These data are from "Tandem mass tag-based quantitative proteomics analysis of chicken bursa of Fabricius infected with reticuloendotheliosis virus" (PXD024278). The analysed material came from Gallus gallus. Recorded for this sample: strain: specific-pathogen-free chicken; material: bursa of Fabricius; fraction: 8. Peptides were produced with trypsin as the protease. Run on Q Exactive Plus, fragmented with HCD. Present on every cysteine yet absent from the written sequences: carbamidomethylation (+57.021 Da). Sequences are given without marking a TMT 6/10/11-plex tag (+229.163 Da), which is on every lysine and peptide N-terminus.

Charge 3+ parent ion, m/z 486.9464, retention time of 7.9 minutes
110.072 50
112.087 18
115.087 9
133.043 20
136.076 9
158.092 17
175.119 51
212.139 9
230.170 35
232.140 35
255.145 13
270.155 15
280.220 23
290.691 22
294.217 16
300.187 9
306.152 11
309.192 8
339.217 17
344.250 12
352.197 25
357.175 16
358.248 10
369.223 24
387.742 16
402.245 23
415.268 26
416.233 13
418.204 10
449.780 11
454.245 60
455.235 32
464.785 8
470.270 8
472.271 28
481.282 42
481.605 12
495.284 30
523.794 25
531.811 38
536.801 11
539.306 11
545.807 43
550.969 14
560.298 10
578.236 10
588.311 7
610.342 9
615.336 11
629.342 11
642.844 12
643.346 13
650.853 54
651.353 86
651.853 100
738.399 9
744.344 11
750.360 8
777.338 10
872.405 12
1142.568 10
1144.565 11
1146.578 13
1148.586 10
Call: KQNCTPPR - 99%
Mods: only the fixed ones
Elemental formula: C56[13C]8H109N17[15N]2O17S
Precursor mass error: -0.3 ppm
Bond coverage: 6 of 7
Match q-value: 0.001
Residues the ladder does not order: none
Matched peaks: y1 = 175.12 | y3 = 369.22 | y4 = 470.27 | y6 = 744.34 | y7 = 872.41 | b1 2+ = 294.22 | b2 2+ = 358.25 | b3 2+ = 415.27 | b4 2+ = 495.28 | b5 2+ = 545.81 | y1-NH3 = 158.09 | y2-NH3 = 255.15 | y3-NH3 = 352.20 | b5-H2O 2+ = 536.80 | imm R-NH3 = 112.09 | imm C(cam) = 133.04 | tag ion = 230.17